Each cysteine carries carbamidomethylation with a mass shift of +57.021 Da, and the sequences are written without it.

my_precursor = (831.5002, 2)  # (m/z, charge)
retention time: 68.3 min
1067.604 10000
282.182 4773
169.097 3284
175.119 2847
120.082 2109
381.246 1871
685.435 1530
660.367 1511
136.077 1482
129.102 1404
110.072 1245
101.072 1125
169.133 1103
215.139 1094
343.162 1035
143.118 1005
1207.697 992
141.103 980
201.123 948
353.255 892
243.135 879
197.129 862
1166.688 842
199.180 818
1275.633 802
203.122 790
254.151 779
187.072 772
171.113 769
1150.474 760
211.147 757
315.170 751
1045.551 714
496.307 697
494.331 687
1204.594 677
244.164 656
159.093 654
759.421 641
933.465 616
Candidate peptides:
- LTPALVPLGDGVLAAVR - 90%
Modified residues: none
Calculated monoisotopic mass: 1660.9876 Da
Error: -1.0 ppm
Share of listed intensity explained: 24%
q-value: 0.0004
Organism: Mycobacterium tuberculosis
Observed mass: 1660.986 Da
Residues the ladder does not order: L1-T2, P3-L5, V6-D10, G11-V16
Peak assignments: internal PAL 282.182; y1 175.119; y7 685.435; b2 215.139; internal LGDG 343.162; b2-18 197.129; y12 1166.688; b5 496.307

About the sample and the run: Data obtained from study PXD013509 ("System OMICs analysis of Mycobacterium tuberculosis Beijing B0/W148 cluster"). Sample from Mycobacterium tuberculosis. Sample conditions: material: cells; medium: Middlebrook 7H9 with OADC; extract: whole-cell lysate, in-gel trypsin digest. The sample was digested using trypsin. Acquisition was done on Q Exactive.